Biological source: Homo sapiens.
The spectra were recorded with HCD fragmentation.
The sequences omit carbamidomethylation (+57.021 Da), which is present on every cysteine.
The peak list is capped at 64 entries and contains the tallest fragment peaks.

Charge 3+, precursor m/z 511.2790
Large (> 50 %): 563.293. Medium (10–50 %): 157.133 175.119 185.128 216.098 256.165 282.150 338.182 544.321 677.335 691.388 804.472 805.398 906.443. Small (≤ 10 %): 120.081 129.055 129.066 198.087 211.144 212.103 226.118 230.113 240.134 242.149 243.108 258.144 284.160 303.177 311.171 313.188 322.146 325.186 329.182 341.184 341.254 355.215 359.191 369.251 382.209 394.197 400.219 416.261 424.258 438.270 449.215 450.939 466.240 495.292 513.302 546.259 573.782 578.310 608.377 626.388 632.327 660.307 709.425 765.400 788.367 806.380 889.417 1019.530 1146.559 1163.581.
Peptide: LAALGSLTQNPQYR
Certainty: 99%
Error: -0.2 ppm; Bond coverage: 11 of 13; From protein: Calpain-13 (CAPN13, Q6MZZ7); Species: Homo sapiens; Measured neutral mass: 1530.815 Da; Stretches of unproven order: L1-A2, G5-S6
Peak identities: 157.133 a2; 175.119 y1; 185.128 b2; 212.103 internal-NP; 226.118 internal-PQ; 230.113 internal-TQ; 240.134 internal-LGS-H2O; 242.149 internal-ALG; 243.108 internal-QN; 256.165 b3; 258.144 internal-LGS; 282.150 y4^2; 313.188 internal-AALG; 329.182 internal-ALGS; 338.182 y2; 341.254 a4; 359.191 internal-GSLT; 369.251 b4; 449.215 y3-NH3; 466.240 y3; 495.292 b6-H2O; 513.302 b6; 563.293 y4; 573.782 y10-NH3^2; 608.377 b7-H2O; 626.388 b7; 660.307 y5-NH3; 677.335 y5; 709.425 b8-H2O; 788.367 y6-NH3; 805.398 y6; 889.417 y7-NH3; 906.443 y7; 1019.530 y8; 1146.559 y10-NH3; 1163.581 y10